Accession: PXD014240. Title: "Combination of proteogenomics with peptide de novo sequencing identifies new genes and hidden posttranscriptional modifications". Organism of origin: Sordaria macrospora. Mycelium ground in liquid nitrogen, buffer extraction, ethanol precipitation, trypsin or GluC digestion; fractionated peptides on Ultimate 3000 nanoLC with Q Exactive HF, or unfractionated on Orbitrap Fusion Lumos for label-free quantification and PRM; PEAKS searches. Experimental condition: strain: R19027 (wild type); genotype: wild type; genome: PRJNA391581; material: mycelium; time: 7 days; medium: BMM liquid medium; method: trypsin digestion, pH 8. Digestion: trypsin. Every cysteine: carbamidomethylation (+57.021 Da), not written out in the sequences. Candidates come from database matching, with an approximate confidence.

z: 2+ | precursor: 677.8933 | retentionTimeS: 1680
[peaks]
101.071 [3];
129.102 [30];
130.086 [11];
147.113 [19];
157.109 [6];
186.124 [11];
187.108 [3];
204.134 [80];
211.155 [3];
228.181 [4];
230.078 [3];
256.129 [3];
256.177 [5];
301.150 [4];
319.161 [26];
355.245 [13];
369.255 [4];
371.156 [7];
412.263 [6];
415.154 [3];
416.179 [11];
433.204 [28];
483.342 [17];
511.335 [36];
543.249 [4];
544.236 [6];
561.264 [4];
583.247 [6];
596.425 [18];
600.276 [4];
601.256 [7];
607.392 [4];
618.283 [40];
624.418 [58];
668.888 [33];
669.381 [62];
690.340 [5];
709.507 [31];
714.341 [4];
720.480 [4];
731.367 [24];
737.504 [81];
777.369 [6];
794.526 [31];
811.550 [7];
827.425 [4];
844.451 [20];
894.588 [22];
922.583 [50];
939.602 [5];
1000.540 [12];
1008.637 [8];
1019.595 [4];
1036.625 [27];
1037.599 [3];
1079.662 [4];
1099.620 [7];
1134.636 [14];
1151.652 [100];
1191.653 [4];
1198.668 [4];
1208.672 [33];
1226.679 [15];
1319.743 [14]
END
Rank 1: RVVGVLLGQNDGK
How sure: secure, 99%
Other contenders: none
Modified residues: none | Backbone bonds with an ion: 12 of 12 | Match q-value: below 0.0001 | Organism: Sordaria macrospora | Residues whose order the peaks leave open: none
Identified fragments:
101.07 → immonium Q
129.10 → y1-H2O+
130.09 → y1-NH3+
147.11 → y1+
186.12 → y2-H2O+
187.11 → y2-NH3+
204.13 → y2+
228.18 → a2+
230.08 → internal ND
256.18 → b2+
301.15 → y3-H2O+
319.16 → y3+
355.25 → b3+
369.26 → b7++
412.26 → b4+
415.15 → internal GQND
416.18 → y4-NH3+
433.20 → y4+
483.34 → a5+
511.34 → b5+
543.25 → y5-H2O+
544.24 → y5-NH3+
561.26 → y5+
596.43 → a6+
600.28 → y6-H2O+
601.26 → y6-NH3+
607.39 → b6-NH3+
618.28 → y6+
624.42 → b6+
668.89 → prec-H2O++
669.38 → prec-NH3++
709.51 → a7+
714.34 → y7-NH3+
720.48 → b7-NH3+
731.37 → y7+
737.50 → b7+
794.53 → b8+
827.43 → y8-NH3+
844.45 → y8+
894.59 → a9+
922.58 → b9+
1000.54 → y10+
1008.64 → a10+
1019.60 → b10-NH3+
1036.63 → b10+
1151.65 → b11+
1191.65 → b12-NH3+
1198.67 → y12+
1208.67 → b12+